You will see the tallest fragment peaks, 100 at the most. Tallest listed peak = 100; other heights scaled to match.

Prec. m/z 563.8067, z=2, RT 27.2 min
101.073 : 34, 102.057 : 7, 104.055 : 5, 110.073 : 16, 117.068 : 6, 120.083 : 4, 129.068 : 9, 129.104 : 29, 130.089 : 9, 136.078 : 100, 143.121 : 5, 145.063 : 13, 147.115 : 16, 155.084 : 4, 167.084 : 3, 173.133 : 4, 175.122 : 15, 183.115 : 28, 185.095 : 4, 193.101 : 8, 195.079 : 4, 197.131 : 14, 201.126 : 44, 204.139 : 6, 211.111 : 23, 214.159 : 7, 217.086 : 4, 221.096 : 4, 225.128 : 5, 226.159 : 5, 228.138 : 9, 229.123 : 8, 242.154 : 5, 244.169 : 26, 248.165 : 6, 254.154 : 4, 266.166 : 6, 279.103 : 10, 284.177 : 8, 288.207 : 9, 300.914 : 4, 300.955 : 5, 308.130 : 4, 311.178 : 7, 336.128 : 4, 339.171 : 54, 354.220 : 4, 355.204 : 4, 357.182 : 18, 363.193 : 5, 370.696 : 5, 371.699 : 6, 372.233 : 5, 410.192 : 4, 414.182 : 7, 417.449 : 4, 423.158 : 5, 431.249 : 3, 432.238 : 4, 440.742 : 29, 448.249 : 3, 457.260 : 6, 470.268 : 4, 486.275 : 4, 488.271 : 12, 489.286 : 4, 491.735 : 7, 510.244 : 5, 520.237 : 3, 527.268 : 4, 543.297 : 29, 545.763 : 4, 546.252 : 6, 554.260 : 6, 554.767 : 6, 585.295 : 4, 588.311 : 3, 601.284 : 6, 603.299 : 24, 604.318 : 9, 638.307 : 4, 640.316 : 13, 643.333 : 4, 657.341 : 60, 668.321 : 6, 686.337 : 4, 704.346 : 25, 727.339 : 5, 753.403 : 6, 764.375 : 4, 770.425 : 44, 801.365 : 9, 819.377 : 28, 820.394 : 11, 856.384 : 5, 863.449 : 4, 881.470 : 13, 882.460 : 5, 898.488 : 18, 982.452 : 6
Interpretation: EVQINGNQPK (75%); alternatively EVQLNGNQPK (25%)
Marked peaks (first sequence):
mz,ion
147.115,y1 +K
244.169,y2 +P
372.233,y3 +Q
486.275,y4 +N
543.297,y5 +G
657.341,y6 +N
770.425,y7 +I
898.488,y8 +Q
229.123,b2 +EV
357.182,b3 +Q
470.268,b4 +I
129.104,y1-H2O
130.089,y1-NH3
226.159,y2-H2O
354.220,y3-H2O
355.204,y3-NH3
640.316,y6-NH3
753.403,y7-NH3
211.111,b2-H2O
339.171,b3-H2O
102.057,a1
201.126,a2
414.182,internal NGNQ
101.073,imm(Q)
Further peaks fit a co-eluting peptide: SGYDTNGFHK/2 at m/z 563.26, with b2 145.063, y2 284.177, b3 308.130, b4 423.158, y3 431.249, y4 488.271

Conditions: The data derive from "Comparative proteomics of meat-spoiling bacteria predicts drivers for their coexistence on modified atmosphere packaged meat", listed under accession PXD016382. Sample conditions: material: bacterial cells; medium: meat simulation medium; time: exponential growth phase. Peptides were produced with trypsin as the protease. Fragment spectra were generated by HCD and measured on Q Exactive HF-X.